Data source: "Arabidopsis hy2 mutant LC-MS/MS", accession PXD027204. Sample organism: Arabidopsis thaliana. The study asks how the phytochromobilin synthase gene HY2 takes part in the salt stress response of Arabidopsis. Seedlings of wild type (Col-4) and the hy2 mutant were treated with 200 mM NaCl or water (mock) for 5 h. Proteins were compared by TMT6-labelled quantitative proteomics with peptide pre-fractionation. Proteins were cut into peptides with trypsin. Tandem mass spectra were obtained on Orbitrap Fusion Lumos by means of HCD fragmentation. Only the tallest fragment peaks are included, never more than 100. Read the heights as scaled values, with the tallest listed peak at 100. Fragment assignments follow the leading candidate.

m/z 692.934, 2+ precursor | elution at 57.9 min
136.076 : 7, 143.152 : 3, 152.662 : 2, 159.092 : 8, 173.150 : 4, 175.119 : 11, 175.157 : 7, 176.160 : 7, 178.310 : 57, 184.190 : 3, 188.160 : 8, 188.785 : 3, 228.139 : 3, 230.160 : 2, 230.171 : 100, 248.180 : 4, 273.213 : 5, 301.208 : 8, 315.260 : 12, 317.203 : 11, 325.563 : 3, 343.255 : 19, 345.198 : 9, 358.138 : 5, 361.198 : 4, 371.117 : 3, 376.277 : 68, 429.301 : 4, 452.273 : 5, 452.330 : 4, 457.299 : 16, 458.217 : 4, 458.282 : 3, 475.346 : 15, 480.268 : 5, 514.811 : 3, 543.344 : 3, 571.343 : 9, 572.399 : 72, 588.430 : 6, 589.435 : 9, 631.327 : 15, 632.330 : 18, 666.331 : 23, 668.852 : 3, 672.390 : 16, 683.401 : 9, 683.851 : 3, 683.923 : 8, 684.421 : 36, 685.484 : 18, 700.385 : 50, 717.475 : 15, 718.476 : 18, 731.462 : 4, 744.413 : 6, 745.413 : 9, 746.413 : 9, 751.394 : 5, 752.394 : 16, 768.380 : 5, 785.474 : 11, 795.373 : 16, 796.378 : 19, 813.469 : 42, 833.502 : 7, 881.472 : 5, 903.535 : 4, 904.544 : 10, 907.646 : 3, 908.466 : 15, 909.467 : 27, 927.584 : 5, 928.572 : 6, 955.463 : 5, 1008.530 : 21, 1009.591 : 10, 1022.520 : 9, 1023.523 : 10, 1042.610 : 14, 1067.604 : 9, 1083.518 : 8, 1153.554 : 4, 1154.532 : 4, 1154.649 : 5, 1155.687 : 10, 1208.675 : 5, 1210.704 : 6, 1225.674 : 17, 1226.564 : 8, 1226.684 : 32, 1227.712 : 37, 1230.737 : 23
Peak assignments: y1 +K(tmt) at 376.277, y2 +V at 475.346, y3 +P at 572.399, y4 +L at 685.484, y6 +NE at 928.572, y7 +N at 1042.610, b1 +(tmt)-L at 343.255, b2 +N at 457.299, b3 +N at 571.343, b4 +E at 700.385, b5 +L at 813.469, b7 +PV at 1009.591, a1 at 315.260, a2 at 429.301, a3 at 543.344, a4 at 672.390, a5 at 785.474, p-H2O++ at 683.923, p-NH3++ at 684.421, NNE internal at 358.138, tag ion at 230.171
Best match: (tmt)-LNNELPVK(tmt), firm
Elemental formula: C57[13C]8H111N13[15N]2O17 | Theoretical neutral mass: 1383.8491 Da | Matched intensity: 44% | Residues whose order the peaks leave open: none